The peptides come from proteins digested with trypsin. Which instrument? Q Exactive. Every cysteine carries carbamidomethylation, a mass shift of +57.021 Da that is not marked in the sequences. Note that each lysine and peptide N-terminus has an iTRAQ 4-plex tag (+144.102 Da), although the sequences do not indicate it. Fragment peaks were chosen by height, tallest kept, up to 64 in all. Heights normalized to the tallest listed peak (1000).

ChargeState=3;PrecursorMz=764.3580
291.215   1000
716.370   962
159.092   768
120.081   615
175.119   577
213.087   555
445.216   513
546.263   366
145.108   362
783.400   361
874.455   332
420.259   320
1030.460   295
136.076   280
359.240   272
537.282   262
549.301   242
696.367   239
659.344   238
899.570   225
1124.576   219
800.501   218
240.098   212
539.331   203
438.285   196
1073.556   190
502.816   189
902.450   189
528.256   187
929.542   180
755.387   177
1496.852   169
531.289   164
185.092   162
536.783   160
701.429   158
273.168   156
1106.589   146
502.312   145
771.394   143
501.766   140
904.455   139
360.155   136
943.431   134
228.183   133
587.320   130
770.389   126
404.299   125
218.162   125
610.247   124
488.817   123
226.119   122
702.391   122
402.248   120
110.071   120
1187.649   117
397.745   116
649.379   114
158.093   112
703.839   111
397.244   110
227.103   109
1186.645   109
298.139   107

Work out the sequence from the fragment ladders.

A neutral mass of 2290.052 Da follows from the precursor at m/z 764.3580 with charge 3+.

y series, read from the C-terminus, starting from water plus a proton (19.018):
y1 291.215: +272.197 = K(+144.10)
y2 420.259: +129.044 = E
y3 549.301: +129.042 = E
y4 696.367: +147.066 = F
y5 783.400: +87.033 = S
y6 943.431: +160.031 = C(+57.02)
y7 1030.460: +87.029 = S
Between the last y ion and the whole peptide (MH+): 1260.60 = a gap of unknown composition

Start at 1.007 (a proton) and follow the b series from the N-terminus:
b1 273.168: +272.161 = Q with the terminal +144.10
b3 445.216: +172.048 = possibly D + G
b4 546.263: +101.047 = T
b5 659.344: +113.081 = L/I
b6 716.370: +57.026 = G
b7 902.450: +186.080 = W

Between the cleavages of b 902.450 and y 1030.460, by the precursor mass: 359.16 = a gap of unknown composition

These singly charged ions give only part of the sequence: Q[172.048]TLGW[359.16]SCSFEEK. Each L may be isoleucine.

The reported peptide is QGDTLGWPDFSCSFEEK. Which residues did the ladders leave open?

- GD: calculated 172.048, observed 172.048
- PDF: calculated 359.148, observed 359.16
Calculated mass 2290.046 Da; observed 2290.052 Da.

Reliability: 99%
Fragment assignments: 291.215 is y1, 420.259 is y2, 549.301 is y3, 696.367 is y4, 783.400 is y5, 943.431 is y6, 1030.460 is y7, 273.168 is b1, 445.216 is b3, 546.263 is b4, 659.344 is b5, 716.370 is b6, 902.450 is b7, 402.248 is y2-H2O, 531.289 is y3-H2O, 528.256 is b4-H2O, 874.455 is a7, 185.092 is internal PD-CO, 213.087 is internal PD, 360.155 is internal PDF, 120.081 is immonium F, 159.092 is immonium W, 145.108 is whole tag